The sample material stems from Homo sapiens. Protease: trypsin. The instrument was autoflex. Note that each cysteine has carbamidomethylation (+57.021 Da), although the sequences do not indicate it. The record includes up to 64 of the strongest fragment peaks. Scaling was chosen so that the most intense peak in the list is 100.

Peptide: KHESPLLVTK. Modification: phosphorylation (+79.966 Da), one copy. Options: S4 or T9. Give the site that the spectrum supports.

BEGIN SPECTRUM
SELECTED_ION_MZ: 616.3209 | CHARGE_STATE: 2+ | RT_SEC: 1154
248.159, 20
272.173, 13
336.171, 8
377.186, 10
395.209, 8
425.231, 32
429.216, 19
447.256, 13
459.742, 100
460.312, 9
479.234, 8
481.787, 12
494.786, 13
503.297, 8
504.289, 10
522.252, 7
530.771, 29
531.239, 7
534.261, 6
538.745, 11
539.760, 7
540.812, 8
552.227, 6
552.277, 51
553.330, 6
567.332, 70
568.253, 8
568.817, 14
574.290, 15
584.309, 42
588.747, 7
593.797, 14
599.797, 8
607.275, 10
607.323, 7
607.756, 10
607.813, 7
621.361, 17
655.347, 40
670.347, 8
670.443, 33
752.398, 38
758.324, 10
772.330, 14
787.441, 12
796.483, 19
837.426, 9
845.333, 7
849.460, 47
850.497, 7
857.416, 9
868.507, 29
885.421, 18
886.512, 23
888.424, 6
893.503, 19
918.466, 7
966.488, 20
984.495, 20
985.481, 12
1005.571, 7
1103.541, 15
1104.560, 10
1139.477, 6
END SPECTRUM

For y(2) at 248.159, y(6) at 670.443 and b(8) at 984.495, S4 gives a match and placement on T9 gives none. The residue carrying it is S4: KHES[Phospho]PLLVTK.

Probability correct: 99%
Peak assignments: 567.332 parent-H3PO4^2, 552.277 y(9)^2, 670.443 y(6), 868.507 y(8)-H3PO4, 886.512 b(8)-H3PO4, 966.488 y(8), 984.495 b(8), 248.159 y(2), 885.421 b(7), 1103.541 y(9), 772.330 b(6), 787.441 b(7)-H3PO4, 460.312 y(4), 395.209 b(3), 503.297 y(9)-H3PO4^2, 607.323 parent-H2O^2, 607.813 parent-NH3^2, 1005.571 y(9)-H3PO4, 534.261 b(9)-H2O^2